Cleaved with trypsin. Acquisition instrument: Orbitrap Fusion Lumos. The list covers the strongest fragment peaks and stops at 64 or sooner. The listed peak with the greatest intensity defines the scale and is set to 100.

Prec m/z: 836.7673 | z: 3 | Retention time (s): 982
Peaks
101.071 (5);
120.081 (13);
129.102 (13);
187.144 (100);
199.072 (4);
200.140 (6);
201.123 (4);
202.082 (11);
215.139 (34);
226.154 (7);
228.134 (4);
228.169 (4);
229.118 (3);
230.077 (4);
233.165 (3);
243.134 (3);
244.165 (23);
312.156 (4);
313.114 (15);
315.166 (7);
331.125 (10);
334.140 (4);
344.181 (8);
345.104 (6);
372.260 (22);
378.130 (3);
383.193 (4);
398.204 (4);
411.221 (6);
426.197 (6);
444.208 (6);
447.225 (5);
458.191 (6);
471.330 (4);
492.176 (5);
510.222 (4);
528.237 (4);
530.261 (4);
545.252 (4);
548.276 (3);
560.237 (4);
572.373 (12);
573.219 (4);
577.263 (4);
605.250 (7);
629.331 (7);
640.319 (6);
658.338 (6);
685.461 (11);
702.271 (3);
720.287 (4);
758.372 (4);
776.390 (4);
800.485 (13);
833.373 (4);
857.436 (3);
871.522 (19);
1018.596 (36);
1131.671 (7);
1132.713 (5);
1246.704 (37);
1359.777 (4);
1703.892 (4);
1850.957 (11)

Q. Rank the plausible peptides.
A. TLESNLFDDNIDIFADLTVKPK (prob. 0.99)

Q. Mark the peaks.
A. {"a2+": 187.144, "y11+": 1246.704, "y9+": 1018.596, "b2+": 215.139, "y2+": 244.165, "y3+": 372.260, "y8+": 871.522, "int(ESN-H2O)": 313.114, "immonium F": 120.081, "y1-H2O+": 129.102, "y7+": 800.485, "y5+": 572.373, "y16+": 1850.957, "int(SN)": 202.082, "y6+": 685.461, "int(ESN)": 331.125, "b3+": 344.181, "y10+": 1131.671, "y2-H2O+": 226.154, "int(SNL)": 315.166, "b6+": 658.338, "int(DDN)": 345.104, "b6-H2O+": 640.319, "int(LESN)": 444.208, "int(NL-CO)": 200.140, "int(DIFA)": 447.225, "y15+": 1703.892, "int(VK)": 228.169, "b5+": 545.252, "y4+": 471.330, "int(TV)": 201.123, "int(FAD)": 334.140, "int(DN)": 230.077, "y12+": 1359.777, "int(NL)": 228.134, "b5-NH3+": 528.237, "int(LE)": 243.134, "int(FDD)": 378.130, "int(ID)": 229.118}

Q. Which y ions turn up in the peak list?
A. y2, y3, y4, y5, y6, y7, y8, y9, y10, y11, y12, y15 and y16.